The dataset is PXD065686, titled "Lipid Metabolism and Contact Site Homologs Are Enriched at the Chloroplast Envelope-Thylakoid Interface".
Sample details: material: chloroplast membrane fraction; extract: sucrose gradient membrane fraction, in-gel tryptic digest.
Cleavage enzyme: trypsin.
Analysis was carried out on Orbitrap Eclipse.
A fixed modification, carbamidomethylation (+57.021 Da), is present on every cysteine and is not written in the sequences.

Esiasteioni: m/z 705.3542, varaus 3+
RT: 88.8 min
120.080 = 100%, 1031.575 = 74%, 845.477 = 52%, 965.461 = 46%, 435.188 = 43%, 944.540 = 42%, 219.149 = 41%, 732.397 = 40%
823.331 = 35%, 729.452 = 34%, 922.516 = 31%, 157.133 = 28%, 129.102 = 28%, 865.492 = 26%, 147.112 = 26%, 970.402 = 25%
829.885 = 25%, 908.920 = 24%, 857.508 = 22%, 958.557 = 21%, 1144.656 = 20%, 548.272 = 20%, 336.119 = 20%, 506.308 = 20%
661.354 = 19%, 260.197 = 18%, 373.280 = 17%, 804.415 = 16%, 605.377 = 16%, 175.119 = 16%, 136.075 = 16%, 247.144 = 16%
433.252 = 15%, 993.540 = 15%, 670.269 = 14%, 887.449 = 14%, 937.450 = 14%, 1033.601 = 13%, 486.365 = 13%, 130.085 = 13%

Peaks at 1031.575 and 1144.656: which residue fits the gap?
The match is leucine or isoleucine (L/I): gap 113.081, residue mass 113.084.

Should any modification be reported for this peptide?
Yes. The peptide carries the following: oxidation on M6.

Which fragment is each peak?
  147.112 y1
  260.197 y2
  373.280 y3
  486.365 y4
  729.452 y6
  857.508 y7
  944.540 y8
  1031.575 y9
  1144.656 y10
  247.144 b2
  823.331 b7
  970.402 b8
  129.102 y1-18
  130.085 y1-17
  219.149 a2
  120.080 imm F

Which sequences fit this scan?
{"VFEQDM(+15.99)GFLSSQNEILLK": "99%"}

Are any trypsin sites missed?
Missed sites: 0.

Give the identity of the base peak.
m/z: 120.080 | Ion: imm F | Description: the immonium ion of phenylalanine